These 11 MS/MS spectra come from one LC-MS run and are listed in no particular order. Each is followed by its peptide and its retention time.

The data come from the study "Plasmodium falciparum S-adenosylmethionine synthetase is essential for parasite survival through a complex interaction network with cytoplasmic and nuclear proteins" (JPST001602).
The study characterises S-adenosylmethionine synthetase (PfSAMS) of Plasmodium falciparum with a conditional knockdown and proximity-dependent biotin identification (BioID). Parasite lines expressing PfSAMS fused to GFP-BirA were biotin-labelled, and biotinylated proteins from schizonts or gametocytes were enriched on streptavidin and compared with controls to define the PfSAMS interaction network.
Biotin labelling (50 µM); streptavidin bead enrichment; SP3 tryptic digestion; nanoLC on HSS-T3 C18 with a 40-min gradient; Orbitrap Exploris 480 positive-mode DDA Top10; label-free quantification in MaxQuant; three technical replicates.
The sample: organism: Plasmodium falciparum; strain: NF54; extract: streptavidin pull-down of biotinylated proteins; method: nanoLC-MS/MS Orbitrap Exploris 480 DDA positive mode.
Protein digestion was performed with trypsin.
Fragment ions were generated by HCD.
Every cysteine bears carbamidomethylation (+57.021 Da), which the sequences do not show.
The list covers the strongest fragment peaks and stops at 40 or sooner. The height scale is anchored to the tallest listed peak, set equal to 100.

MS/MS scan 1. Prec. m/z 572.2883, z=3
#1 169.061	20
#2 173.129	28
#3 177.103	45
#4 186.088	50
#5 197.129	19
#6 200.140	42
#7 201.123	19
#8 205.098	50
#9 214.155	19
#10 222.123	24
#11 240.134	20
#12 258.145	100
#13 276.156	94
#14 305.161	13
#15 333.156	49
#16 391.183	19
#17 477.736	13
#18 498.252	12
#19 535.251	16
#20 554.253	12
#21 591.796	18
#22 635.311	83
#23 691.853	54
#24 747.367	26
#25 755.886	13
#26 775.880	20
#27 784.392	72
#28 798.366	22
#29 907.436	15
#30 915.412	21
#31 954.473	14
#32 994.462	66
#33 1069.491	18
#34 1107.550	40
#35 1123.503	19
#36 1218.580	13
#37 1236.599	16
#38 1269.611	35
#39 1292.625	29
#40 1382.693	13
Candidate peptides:
1. FGQLSLDRPFYDEK, 0.99
Peak identities:
m/z 276.156: y2
m/z 391.183: y3
m/z 554.253: y4
m/z 798.366: y6
m/z 954.473: y7
m/z 477.736: y7^2
m/z 1069.491: y8
m/z 535.251: y8^2
m/z 591.796: y9^2
m/z 1269.611: y10
m/z 635.311: y10^2
m/z 1382.693: y11
m/z 691.853: y11^2
m/z 755.886: y12^2
m/z 784.392: y13^2
m/z 205.098: b2
m/z 333.156: b3
m/z 258.145: y2-H2O
m/z 747.367: y12-NH3^2
m/z 177.103: a2
m/z 305.161: a3
m/z 173.129: LS-CO internal
m/z 186.088: GQ internal
m/z 201.123: LS internal
tR = 30.4 min

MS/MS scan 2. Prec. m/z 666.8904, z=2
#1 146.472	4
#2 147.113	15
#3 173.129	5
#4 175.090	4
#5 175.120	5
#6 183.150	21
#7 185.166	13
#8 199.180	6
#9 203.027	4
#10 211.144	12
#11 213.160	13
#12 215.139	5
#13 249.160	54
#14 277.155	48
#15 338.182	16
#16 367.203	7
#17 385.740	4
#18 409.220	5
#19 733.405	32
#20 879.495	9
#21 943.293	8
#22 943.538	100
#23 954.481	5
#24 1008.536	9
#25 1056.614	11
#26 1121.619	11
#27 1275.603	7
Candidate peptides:
1. IYIPLPNIYAR, 0.99
Peak identities:
m/z 175.120: y1
m/z 409.220: y3
m/z 733.405: y6
m/z 367.203: y6^2
m/z 943.538: y8
m/z 1056.614: y9
m/z 277.155: b2
m/z 249.160: a2
m/z 183.150: IP-CO internal
m/z 211.144: IP internal
tR = 39.5 min

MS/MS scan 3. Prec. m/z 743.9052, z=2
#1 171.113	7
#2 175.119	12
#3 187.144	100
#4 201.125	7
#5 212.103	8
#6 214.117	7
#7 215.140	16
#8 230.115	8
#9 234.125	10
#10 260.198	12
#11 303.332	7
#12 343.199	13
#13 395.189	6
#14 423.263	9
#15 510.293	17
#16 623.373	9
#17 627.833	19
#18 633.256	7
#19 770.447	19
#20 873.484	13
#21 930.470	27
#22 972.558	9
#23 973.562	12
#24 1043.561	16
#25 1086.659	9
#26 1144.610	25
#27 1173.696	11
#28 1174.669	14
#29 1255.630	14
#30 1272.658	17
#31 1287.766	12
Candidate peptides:
1. TIQTLCFLSYLK, 0.99
Peak identities:
m/z 260.198: y2
m/z 423.263: y3
m/z 510.293: y4
m/z 623.373: y5
m/z 770.447: y6
m/z 930.470: y7
m/z 1043.561: y8
m/z 1144.610: y9
m/z 1272.658: y10
m/z 215.140: b2
m/z 343.199: b3
m/z 1255.630: y10-NH3
m/z 627.833: y10-H2O^2
m/z 187.144: a2
m/z 201.125: LS internal
m/z 212.103: QT-H2O internal
m/z 230.115: QT internal
tR = 41.9 min

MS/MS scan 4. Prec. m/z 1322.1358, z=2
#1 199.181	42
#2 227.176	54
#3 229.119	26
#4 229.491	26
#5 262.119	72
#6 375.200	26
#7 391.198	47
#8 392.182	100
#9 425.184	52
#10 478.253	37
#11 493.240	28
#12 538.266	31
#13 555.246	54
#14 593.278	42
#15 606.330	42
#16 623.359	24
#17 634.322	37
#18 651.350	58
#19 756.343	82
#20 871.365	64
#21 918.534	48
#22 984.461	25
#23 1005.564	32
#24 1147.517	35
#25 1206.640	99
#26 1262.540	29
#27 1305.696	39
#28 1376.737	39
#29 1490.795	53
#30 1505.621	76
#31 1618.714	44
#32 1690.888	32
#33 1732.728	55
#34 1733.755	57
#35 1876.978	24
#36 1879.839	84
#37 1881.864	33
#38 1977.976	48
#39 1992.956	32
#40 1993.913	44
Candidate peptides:
1. LLFNYIFNLNEDYLDYDTTEK, 0.99
Peak identities:
m/z 478.253: y4
m/z 593.278: y5
m/z 756.343: y6
m/z 871.365: y7
m/z 984.461: y8
m/z 1147.517: y9
m/z 1262.540: y10
m/z 1505.621: y12
m/z 1618.714: y13
m/z 1732.728: y14
m/z 1879.839: y15
m/z 227.176: b2
m/z 651.350: b5
m/z 634.322: b5-NH3
m/z 199.181: a2
m/z 623.359: a5
m/z 229.119: LD internal
m/z 262.119: FN internal
m/z 375.200: LFN internal
m/z 391.198: NYI internal
m/z 392.182: DYL internal
m/z 425.184: FNY internal
m/z 538.266: LFNY internal
m/z 555.246: YLDY internal
tR = 46.5 min

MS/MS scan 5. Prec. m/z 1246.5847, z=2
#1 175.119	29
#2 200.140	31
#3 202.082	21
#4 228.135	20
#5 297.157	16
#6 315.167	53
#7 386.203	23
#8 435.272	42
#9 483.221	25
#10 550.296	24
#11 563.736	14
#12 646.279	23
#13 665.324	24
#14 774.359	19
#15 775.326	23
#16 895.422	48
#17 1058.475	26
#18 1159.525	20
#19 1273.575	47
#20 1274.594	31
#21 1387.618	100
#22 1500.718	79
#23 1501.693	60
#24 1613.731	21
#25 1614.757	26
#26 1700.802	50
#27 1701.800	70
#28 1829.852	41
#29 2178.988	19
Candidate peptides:
1. NSLANYESLLNNTYTEDDFIR, 0.99
Peak identities:
m/z 175.119: y1
m/z 435.272: y3
m/z 550.296: y4
m/z 665.324: y5
m/z 895.422: y7
m/z 1058.475: y8
m/z 1159.525: y9
m/z 1273.575: y10
m/z 1387.618: y11
m/z 1500.718: y12
m/z 1700.802: y14
m/z 1829.852: y15
m/z 202.082: b2
m/z 315.167: b3
m/z 386.203: b4
m/z 297.157: b3-H2O
m/z 483.221: b5-NH3
m/z 646.279: b6-NH3
m/z 775.326: b7-NH3
m/z 200.140: LN-CO internal
m/z 228.135: LN internal
m/z 1701.800: y14 M+1
tR = 38.7 min

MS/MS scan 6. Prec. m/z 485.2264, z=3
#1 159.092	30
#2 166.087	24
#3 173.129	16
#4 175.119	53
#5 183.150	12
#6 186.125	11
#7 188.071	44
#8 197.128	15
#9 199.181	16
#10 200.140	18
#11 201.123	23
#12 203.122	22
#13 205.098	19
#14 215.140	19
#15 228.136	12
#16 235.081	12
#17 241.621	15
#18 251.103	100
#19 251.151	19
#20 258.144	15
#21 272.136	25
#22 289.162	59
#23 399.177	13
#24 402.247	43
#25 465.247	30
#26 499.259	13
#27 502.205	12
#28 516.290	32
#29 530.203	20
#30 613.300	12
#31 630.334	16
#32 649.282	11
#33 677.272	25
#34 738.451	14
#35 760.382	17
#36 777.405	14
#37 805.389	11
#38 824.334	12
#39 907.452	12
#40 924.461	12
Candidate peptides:
1. DYNHFFNNINR, 0.99
Peak identities:
m/z 175.119: y1
m/z 289.162: y2
m/z 402.247: y3
m/z 516.290: y4
m/z 630.334: y5
m/z 777.405: y6
m/z 924.461: y7
m/z 530.203: b4
m/z 677.272: b5
m/z 824.334: b6
m/z 272.136: y2-NH3
m/z 499.259: y4-NH3
m/z 613.300: y5-NH3
m/z 760.382: y6-NH3
m/z 907.452: y7-NH3
m/z 251.103: a2
m/z 502.205: a4
m/z 200.140: NI-CO internal
m/z 228.136: NI internal
m/z 399.177: NHF internal
tR = 26.3 min

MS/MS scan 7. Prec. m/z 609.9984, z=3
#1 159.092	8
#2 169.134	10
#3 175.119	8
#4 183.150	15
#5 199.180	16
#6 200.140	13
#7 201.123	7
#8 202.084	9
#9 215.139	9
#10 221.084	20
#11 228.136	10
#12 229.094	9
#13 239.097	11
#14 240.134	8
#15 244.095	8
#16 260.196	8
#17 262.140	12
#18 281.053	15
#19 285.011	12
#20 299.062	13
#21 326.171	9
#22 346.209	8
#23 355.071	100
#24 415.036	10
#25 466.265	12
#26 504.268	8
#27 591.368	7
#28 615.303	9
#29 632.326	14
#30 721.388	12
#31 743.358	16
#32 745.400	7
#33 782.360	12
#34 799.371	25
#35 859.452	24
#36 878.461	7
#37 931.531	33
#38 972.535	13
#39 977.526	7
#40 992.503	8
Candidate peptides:
1. EKEINELLNIQLEDK, 0.99
Peak identities:
m/z 262.140: y2
m/z 504.268: y4
m/z 632.326: y5
m/z 745.400: y6
m/z 859.452: y7
m/z 972.535: y8
m/z 743.358: b6
m/z 615.303: y5-NH3
m/z 240.134: b2-H2O
tR = 32.7 min

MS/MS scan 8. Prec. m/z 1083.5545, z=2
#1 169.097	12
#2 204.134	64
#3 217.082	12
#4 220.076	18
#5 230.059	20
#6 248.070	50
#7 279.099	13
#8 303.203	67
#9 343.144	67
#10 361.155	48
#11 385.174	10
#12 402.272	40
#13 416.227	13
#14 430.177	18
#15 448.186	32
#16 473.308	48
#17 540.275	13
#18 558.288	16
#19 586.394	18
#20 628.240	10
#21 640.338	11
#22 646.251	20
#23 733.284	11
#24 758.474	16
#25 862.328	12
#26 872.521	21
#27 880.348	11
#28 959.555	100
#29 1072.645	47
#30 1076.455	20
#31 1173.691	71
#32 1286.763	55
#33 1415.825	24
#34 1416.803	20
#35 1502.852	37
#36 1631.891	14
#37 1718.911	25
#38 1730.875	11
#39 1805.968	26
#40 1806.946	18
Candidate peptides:
1. CSLSSESELTISNTALAVVGK, 0.99
Peak identities:
m/z 204.134: y2
m/z 303.203: y3
m/z 402.272: y4
m/z 473.308: y5
m/z 586.394: y6
m/z 758.474: y8
m/z 872.521: y9
m/z 959.555: y10
m/z 1072.645: y11
m/z 1173.691: y12
m/z 1286.763: y13
m/z 1415.825: y14
m/z 1502.852: y15
m/z 1631.891: y16
m/z 1718.911: y17
m/z 1805.968: y18
m/z 248.070: b2
m/z 361.155: b3
m/z 448.186: b4
m/z 880.348: b8
m/z 230.059: b2-H2O
m/z 343.144: b3-H2O
m/z 430.177: b4-H2O
m/z 646.251: b6-H2O
m/z 733.284: b7-H2O
m/z 862.328: b8-H2O
m/z 1076.455: b10-H2O
m/z 220.076: a2
m/z 217.082: SE internal
tR = 36.7 min

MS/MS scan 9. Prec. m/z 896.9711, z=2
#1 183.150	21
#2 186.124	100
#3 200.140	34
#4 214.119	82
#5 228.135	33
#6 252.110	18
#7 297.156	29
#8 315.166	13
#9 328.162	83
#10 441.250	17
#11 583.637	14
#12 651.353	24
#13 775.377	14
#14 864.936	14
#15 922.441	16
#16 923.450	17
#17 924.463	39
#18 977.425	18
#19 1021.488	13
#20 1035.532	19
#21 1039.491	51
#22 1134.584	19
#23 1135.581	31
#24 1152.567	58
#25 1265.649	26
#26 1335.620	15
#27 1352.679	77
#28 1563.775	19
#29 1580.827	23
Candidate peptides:
1. NVNISLLDCLNNYIK, 0.99
Peak identities:
m/z 651.353: y5
m/z 924.463: y7
m/z 1039.491: y8
m/z 1152.567: y9
m/z 1265.649: y10
m/z 1352.679: y11
m/z 214.119: b2
m/z 328.162: b3
m/z 441.250: b4
m/z 1021.488: y8-H2O
m/z 1134.584: y9-H2O
m/z 186.124: a2
m/z 200.140: NI-CO internal
m/z 228.135: NI internal
m/z 297.156: NIS-H2O internal
m/z 315.166: NIS internal
tR = 42.0 min

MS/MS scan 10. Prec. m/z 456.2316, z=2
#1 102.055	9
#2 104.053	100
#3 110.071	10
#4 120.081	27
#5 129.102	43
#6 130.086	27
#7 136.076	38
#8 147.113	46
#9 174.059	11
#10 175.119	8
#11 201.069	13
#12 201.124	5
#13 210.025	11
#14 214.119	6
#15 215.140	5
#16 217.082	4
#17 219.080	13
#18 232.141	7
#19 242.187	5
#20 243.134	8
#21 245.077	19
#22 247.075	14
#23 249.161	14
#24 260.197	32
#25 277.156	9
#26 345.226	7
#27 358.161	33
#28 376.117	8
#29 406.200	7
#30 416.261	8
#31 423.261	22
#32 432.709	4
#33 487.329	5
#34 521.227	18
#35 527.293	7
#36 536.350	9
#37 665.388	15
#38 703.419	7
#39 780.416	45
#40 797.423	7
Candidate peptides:
1. MDEIYIK, 0.98
Peak identities:
m/z 147.113: y1
m/z 260.197: y2
m/z 423.261: y3
m/z 536.350: y4
m/z 665.388: y5
m/z 780.416: y6
m/z 247.075: b2
m/z 376.117: b3
m/z 129.102: y1-H2O
m/z 130.086: y1-NH3
m/z 242.187: y2-H2O
m/z 219.080: a2
m/z 215.140: EI-CO internal
m/z 217.082: DE-CO internal
m/z 243.134: EI internal
m/z 245.077: DE internal
m/z 249.161: IY-CO internal
m/z 277.156: IY internal
m/z 358.161: DEI internal
m/z 406.200: EIY internal
m/z 521.227: DEIY internal
m/z 102.055: E immonium
m/z 104.053: M immonium
m/z 136.076: Y immonium
tR = 24.4 min

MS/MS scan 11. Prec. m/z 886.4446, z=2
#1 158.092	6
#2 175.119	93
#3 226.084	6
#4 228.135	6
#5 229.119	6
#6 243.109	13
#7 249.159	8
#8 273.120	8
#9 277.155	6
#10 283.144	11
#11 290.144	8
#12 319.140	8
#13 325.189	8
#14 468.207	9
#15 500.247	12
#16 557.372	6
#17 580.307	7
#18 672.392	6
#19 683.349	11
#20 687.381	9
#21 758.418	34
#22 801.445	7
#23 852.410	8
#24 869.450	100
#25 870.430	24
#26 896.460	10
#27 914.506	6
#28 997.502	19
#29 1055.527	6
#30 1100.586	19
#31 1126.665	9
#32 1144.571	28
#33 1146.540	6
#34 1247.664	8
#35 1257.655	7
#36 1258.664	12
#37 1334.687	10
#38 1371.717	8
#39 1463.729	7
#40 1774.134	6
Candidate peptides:
1. SANQNLFTNVNQFFK, 0.99
Peak identities:
m/z 683.349: y5
m/z 896.460: y7
m/z 997.502: y8
m/z 1144.571: y9
m/z 1257.655: y10
m/z 1371.717: y11
m/z 273.120: b3
m/z 277.155: y2-NH3
Probable co-eluting peptide: YFESFGEIEDGIIVR/2 at m/z 887.44, with y1 175.119, y5 557.372, y7 801.445, y10 1100.586, y11 1247.664, y12 1334.687, y13 1463.729
tR = 38.2 min